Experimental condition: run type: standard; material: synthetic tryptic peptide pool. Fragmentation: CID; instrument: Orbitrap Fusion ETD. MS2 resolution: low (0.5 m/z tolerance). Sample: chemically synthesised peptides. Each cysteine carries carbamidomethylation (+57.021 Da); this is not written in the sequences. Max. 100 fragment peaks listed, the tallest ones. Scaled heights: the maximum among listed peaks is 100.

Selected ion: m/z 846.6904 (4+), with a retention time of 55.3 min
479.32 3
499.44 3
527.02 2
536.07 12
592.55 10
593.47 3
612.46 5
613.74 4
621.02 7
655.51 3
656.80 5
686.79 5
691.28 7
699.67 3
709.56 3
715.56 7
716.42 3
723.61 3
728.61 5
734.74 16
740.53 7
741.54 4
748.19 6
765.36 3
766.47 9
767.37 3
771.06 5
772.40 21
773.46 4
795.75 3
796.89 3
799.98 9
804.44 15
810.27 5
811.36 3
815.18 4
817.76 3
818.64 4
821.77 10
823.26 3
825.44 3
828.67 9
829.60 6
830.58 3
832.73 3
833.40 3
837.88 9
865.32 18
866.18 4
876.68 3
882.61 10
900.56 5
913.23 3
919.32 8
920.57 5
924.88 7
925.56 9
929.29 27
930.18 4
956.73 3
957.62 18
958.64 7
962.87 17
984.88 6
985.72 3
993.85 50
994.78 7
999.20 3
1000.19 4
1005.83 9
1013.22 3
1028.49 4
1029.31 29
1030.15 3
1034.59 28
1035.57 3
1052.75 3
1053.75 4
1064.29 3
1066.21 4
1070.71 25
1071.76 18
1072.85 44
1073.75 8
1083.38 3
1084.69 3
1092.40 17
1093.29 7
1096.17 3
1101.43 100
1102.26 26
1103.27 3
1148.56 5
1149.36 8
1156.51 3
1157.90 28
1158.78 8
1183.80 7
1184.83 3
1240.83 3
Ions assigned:
  821.77 y13 2+
  929.29 y15 2+ +QS
  993.85 y16 2+ +E
  1029.31 y17 2+ +A
  1072.85 y18 2+ +S
  1101.43 y19 2+ +G
  734.74 y19 3+
  1157.90 y20 2+ +L
  772.40 y20 3+
  962.87 y25 3+
  499.44 b5
  612.46 b6 +L
  740.53 b7 +Q
  900.56 b8 +C
  957.62 b9 +G
  592.55 b11 2+ +LL
  828.67 b16 2+
  865.32 y7-H2O or y14 2+
  1070.71 b10 or b29 3+
  741.54 b7 M+1
  958.64 b9 M+1
Rank 1: VALSQLQCGLLGSAEQSFLQLEQENHSLKR [very high, 99%]
Mods: only the fixed ones
Molecular formula: C145H239N43O48S
Backbone bonds with an ion: 13 of 29
Neutral mass: 3382.732 Da